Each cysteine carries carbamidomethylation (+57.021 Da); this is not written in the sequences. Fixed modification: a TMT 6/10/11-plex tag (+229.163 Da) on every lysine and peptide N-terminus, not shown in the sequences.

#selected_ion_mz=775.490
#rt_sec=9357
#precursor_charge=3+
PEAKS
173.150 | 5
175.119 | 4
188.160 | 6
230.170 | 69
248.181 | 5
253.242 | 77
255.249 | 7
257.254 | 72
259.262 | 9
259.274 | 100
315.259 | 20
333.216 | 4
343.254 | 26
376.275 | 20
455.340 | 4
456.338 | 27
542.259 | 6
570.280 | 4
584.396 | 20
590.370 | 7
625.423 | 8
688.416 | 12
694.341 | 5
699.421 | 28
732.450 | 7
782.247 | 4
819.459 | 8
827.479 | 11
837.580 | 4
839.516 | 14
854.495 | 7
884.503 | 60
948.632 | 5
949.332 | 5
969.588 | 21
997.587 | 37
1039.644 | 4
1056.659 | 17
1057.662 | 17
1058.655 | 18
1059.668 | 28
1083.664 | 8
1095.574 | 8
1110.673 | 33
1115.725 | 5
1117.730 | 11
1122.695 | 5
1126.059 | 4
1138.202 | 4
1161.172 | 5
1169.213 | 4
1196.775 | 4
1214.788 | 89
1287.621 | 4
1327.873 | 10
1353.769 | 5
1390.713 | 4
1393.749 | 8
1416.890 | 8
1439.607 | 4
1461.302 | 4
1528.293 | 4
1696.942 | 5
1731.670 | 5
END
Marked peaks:
- y1, 376.275
- y3, 590.370
- y6, 1117.730
- y7, 1214.788
- y8, 1327.873
- b1, 343.254
- b2, 456.338
- b3, 584.396
- b4, 699.421
- b5, 827.479
- b6, 884.503
- b7, 997.587
- b8, 1110.673
- y7-H2O, 1196.775
- a1, 315.259
- a7, 969.588
- int PGIK, 625.423
- int PGIKVD, 839.516
- cleaved tag, 230.170
Possible sequences:
1. LLQDQGIIPGIKVDK (firm, 99%)
PTMs: only the fixed ones; Monoisotopic mass: 2323.4448 Da; Cleavages seen: 11 of 14; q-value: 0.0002; Residues whose order the peaks leave open: G10-K12, V13-D14

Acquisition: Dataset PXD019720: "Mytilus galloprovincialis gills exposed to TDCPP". Organism of origin: Mytilus galloprovincialis. Recorded for this sample: run type: fraction series; material: gills; mixed conditions: control, solvent control (acetone) and TDCPP 10 µg/L at 7 and 28 days; extract: high pH reversed-phase peptide fraction; fraction: fraction 7. The digest was prepared with trypsin. Spectra were acquired on LTQ Orbitrap Elite.